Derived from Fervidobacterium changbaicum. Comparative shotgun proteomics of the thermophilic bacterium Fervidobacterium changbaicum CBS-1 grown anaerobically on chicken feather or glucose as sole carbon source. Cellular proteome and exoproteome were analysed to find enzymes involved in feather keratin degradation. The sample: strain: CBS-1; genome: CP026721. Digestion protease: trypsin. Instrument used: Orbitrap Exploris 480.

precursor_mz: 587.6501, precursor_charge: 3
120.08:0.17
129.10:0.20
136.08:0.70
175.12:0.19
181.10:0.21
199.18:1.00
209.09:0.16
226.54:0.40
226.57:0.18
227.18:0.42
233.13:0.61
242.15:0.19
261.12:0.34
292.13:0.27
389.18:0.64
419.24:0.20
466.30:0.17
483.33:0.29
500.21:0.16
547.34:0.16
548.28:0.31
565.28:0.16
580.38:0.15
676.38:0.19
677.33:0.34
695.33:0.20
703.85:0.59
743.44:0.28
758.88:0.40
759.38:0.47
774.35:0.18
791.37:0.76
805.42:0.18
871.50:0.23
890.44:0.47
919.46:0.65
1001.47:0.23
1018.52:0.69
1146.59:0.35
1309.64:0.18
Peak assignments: {"y1": 175.12, "y3": 419.24, "y4": 548.28, "y5": 677.33, "y6": 791.37, "y7": 890.44, "b4": 483.33, "b5": 580.38, "b6": 743.44, "b7": 871.50, "y6-NH3": 774.35, "y8-NH3": 1001.47, "y11-NH3^2": 695.33, "b4-NH3": 466.30, "QPY internal": 389.18, "immonium Y": 136.08}
Match: KLLQPYQVNEELMR (probable, 90%)
Chemical formula: C78H129N21O23S
Calculated mass: 1759.9291 Da
Share of listed intensity explained: 39%
Bond coverage: 9 of 13
Precursor neutral mass: 1759.928 Da